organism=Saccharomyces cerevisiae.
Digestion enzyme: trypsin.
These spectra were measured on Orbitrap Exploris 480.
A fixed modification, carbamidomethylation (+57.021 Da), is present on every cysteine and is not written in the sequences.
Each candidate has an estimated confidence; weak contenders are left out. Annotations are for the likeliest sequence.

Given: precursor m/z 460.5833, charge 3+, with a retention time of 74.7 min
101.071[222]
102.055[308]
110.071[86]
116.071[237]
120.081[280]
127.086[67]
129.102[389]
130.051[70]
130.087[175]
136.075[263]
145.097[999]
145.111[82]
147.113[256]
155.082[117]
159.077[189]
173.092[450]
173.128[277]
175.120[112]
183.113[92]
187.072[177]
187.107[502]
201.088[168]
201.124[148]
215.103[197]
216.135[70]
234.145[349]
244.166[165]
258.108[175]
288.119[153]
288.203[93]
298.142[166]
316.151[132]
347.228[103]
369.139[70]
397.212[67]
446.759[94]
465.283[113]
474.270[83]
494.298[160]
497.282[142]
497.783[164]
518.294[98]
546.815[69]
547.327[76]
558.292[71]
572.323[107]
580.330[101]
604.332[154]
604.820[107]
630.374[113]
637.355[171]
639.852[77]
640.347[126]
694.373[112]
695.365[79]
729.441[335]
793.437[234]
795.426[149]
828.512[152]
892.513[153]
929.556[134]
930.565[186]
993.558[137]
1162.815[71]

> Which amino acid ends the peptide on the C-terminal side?
Lysine, K.

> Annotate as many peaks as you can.
y1 +K (147.113) | y2 +P (244.166) | y4 +RF (547.327) | y5 +M[Oxidation] (694.373) | y6 +V (793.437) | y7 +V (892.513) | y7^2 (446.759) | y8 +T (993.558) | y8^2 (497.282) | y9^2 +V (546.815) | y10^2 +D (604.332) | y11^2 +A (639.852) | b2 +TA (173.092) | b3 +D (288.119) | y1-18 (129.102) | y1-17 (130.087) | y5-64 (630.374) | y6-64 (729.441) | y7-64 (828.512) | y8-64 (929.556) | y8-64^2 (465.283) | b2-18 (155.082) | a2 (145.097) | internal-DVT-18 (298.142) | internal-DVT (316.151) | imm. F (120.081) | y8^2+i (497.783)

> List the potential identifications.
TADVTVVM[Oxidation]RFPK
Posterior probability: 99%
Competing matches: -